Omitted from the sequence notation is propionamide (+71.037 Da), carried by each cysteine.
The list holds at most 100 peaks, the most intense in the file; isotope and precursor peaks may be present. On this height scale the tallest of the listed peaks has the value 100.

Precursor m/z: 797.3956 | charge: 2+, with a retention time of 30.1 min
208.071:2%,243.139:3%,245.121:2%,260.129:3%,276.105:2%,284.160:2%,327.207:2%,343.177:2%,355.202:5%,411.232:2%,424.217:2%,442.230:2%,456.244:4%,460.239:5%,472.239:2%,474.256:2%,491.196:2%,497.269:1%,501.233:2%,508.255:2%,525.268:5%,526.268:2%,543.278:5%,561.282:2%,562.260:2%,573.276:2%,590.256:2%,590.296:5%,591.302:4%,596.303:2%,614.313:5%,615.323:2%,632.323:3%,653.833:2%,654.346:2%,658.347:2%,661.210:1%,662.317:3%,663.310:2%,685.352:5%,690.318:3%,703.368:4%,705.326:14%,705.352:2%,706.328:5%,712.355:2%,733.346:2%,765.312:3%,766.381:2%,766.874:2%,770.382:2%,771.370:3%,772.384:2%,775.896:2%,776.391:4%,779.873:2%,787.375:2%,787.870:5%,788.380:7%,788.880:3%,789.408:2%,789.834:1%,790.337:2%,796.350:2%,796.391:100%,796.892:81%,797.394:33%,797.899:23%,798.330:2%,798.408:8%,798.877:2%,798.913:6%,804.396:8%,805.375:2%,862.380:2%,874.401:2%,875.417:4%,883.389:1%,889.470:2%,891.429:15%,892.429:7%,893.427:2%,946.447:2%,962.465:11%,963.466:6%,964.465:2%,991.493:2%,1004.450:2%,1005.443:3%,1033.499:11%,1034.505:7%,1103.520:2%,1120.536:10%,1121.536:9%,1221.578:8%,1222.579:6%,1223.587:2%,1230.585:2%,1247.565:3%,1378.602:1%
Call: TASLTSAASVDGNR(cit)SR, fair, 70%; TASLTSAASVDGNRSR(cit), speculative, 25%
Too few site-determining ions to place the modification firmly.
From protein: Protein NDRG2 (NDRG2, Q9UN36); Taxon: Homo sapiens; Neutral mass: 1592.777 Da
Interpreted peaks (top candidate): precursor^2 (797.394), precursor^2 M+1 (797.899), y8 (891.429), y6 (705.326), y10 (1033.499), y9 (962.465), y11 (1120.536), y11 M+1 (1121.536), y7 (804.396), precursor^2 M+2 (798.408), y12 (1221.578), precursor-H2O^2 (788.380), y8 M+1 (892.429), y10 M+1 (1034.505), precursor^2 M+3 (798.913), y9 M+1 (963.466), y12 M+1 (1222.579), y5 (590.296), b7-H2O (614.313), b8-H2O (685.352), y6 M+1 (706.328), b4-H2O (355.202), b6-H2O (543.278), b8 (703.368), y5 M+1 (591.302), b5-H2O (456.244), b3 (260.129), precursor-H2O^2 M+1 (788.880), b7 (632.323), y11-NH3 (1103.520), b7-H2O M+1 (615.323), y8 M+2 (893.427), b10 (889.470), y9 M+2 (964.465), b9-H2O (772.384), y5-NH3 (573.276), y2-NH3 (245.121), y7-NH3 (787.375), b6 (561.282), y8-NH3 (874.401), b5 (474.256), y10-H2O^2 (508.255), y12 M+2 (1223.587)

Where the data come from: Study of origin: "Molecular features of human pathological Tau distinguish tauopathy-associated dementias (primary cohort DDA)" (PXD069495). Species of origin: Homo sapiens. Sample conditions: material: cerebral cortex; clinical group: Alzheimer disease; extract: sarkosyl-insoluble fraction. Digestion enzyme: trypsin. The spectra were recorded on timsTOF Pro.